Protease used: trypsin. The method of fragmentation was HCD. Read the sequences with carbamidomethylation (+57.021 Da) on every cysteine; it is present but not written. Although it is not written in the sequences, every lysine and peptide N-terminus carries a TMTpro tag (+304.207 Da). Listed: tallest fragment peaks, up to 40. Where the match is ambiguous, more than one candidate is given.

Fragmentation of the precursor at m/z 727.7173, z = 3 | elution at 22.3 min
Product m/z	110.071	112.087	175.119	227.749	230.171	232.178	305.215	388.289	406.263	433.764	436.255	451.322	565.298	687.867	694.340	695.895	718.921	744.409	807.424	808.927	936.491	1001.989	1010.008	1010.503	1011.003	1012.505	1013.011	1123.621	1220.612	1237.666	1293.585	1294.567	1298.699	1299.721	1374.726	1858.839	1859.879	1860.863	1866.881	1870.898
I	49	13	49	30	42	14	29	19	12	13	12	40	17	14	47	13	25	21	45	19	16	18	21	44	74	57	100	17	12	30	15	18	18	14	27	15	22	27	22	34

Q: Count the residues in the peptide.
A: It contains 12 residues.

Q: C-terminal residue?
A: Arginine (R)

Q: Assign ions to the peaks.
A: y1 +R (175.12), y4^2+ +MQK (433.76), y6 +QE (1123.62), y7 +N (1237.67), y8 +H (1374.73), y8^2+ (687.87), y9^2+ +L (744.41), y10^2+ +E (808.93), b1 +M (436.26), b2 +E (565.30), b3 +E (694.34), b4 +L (807.42), immonium H (110.07), immonium R-NH3 (112.09), intact tag (305.22)

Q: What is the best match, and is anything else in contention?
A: MEELHNQEMQKR
Assignment confidence: 0.99
Not ruled out: none in contention

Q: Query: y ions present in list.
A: y1, y4, y6, y7, y8, y9 and y10.